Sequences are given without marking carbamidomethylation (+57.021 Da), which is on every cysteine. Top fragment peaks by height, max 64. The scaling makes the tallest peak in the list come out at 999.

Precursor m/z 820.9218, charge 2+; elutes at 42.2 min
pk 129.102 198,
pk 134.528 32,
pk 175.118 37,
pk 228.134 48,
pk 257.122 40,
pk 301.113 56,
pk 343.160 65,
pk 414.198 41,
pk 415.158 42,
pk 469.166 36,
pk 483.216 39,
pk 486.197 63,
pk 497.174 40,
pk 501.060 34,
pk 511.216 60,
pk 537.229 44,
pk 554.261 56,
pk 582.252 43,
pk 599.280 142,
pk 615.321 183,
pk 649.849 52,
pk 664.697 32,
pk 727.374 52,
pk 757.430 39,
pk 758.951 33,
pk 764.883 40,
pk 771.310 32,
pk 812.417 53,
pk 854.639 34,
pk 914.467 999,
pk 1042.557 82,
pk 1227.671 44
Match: INDANAKPTTPSQQR
Probability: 0.99
Modified residues: none; Molecular formula: C67H113N23O25; Monoisotopic mass: 1639.8278 Da; Error: +0.8 ppm; Backbone bonds with an ion: 7 of 14; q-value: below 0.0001; From protein: RRM domain-containing protein (TRIADDRAFT_57615, B3RZY1); Residues: 404-418; Measured neutral mass: 1639.829 Da
Matched peaks:
m/z 175.118: y1
m/z 615.321: y5
m/z 914.467: y8
m/z 1042.557: y9
m/z 649.849: y12++
m/z 228.134: b2
m/z 343.160: b3
m/z 414.198: b4
m/z 599.280: b6
m/z 727.374: b7
m/z 511.216: b5-NH3
m/z 582.252: b6-NH3
m/z 257.122: internal QQ
m/z 301.113: internal NDA
m/z 415.158: internal NDAN

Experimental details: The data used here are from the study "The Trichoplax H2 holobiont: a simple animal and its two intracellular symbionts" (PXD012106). This sample is of Trichoplax sp. H2 origin. Sample details: material: whole animals. Proteolysis was carried out with trypsin. MS instrument: Q Exactive | fragmentation: HCD.